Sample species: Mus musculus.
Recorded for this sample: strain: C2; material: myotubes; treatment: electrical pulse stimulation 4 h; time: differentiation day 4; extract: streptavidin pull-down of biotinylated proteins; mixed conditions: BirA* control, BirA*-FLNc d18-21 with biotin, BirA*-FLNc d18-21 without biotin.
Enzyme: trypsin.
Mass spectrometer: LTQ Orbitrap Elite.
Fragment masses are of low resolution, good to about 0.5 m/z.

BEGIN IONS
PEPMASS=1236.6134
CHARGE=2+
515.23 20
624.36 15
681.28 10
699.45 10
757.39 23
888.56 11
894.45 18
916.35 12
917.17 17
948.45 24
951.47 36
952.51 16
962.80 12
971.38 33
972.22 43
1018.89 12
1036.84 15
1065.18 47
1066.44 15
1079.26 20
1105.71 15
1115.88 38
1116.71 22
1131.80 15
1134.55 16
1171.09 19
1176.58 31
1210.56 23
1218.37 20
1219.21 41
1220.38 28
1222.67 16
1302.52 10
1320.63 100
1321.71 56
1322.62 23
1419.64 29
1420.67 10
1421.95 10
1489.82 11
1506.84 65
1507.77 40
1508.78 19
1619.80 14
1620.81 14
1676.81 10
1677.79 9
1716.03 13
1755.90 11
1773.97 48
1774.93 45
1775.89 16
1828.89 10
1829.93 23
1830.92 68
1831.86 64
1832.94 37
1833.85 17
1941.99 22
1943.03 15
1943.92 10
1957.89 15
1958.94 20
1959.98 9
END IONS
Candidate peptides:
  GGQTGLQGPGLSVSGPQGHLESESGK[+8.0142] [near certain]
Modifications: a heavy SILAC label on K26
Formula: C96[13C]6H166N30[15N]2O39
Calculated mass: 2471.2132 Da
Mass error: -0.4 ppm
Intensity explained: 64%
Cleavages seen: 16 of 25
Protein: AHNAK nucleoprotein (Ahnak, E9Q616)
Protein positions: 5403-5428
Protein's organism: Mus musculus
Order not shown by the fragments: G1-Q3, G5-L6, S14-G15, P16-Q17, S22-K26
Fragment annotation:
y5: 515.23
b7-H2O: 624.36
b8-H2O: 681.28
b8: 699.45
y7: 757.39
y8: 894.45
b11-H2O: 948.45
y9: 951.47
y9 13C: 952.51
y22^2+: 1065.18
y23^2+: 1115.88
b13-H2O: 1134.55
y11: 1176.58
b14-NH3: 1222.67
y13: 1320.63
y13 13C: 1321.71
y14: 1419.64
y14 13C: 1420.67
y15: 1506.84
y15 13C: 1507.77
y16: 1619.80
y16 13C: 1620.81
y17: 1676.81
y17 13C: 1677.79
y18-H2O: 1755.90
y18: 1773.97
y18 13C: 1774.93
b20: 1828.89
y19: 1830.92
y19 13C: 1831.86
y20-NH3: 1941.99
y20-NH3 13C: 1943.03
b21: 1957.89
y20: 1958.94
y20 13C: 1959.98